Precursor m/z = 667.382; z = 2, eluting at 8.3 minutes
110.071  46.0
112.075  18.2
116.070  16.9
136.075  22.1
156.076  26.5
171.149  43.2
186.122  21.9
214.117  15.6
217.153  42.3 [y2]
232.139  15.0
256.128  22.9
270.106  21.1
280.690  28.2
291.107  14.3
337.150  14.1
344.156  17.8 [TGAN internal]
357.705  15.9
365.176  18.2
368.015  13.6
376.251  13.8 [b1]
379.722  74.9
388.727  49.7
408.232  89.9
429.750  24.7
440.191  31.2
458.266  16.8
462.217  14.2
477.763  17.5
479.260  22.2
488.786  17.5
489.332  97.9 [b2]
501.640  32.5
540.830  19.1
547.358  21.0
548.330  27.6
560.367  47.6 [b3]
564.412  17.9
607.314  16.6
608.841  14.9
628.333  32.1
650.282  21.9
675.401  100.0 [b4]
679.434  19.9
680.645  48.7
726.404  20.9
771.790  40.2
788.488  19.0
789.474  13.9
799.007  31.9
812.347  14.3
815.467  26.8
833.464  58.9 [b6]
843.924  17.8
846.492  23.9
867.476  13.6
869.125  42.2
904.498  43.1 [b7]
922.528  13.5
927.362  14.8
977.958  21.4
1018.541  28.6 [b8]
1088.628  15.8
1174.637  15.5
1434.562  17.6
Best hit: (tmtpro)-AIADTGANVVV (99%)
Mods: a TMTpro tag on the N-terminus; Formula: C52[13C]7H101N13[15N]2O19; Share of listed intensity explained: 25%; Bond coverage: 8 of 10; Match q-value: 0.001; Order not shown by the fragments: T5-G6

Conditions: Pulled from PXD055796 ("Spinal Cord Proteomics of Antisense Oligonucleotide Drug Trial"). Derived from Homo sapiens. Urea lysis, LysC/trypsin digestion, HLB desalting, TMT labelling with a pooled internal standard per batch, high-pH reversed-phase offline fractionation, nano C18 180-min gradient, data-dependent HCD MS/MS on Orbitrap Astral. The sample: run type: fraction series; material: spinal cord tissue; extract: high-pH reversed-phase peptide fraction; fraction: 62. Digested with trypsin. Acquired on Orbitrap Astral with HCD.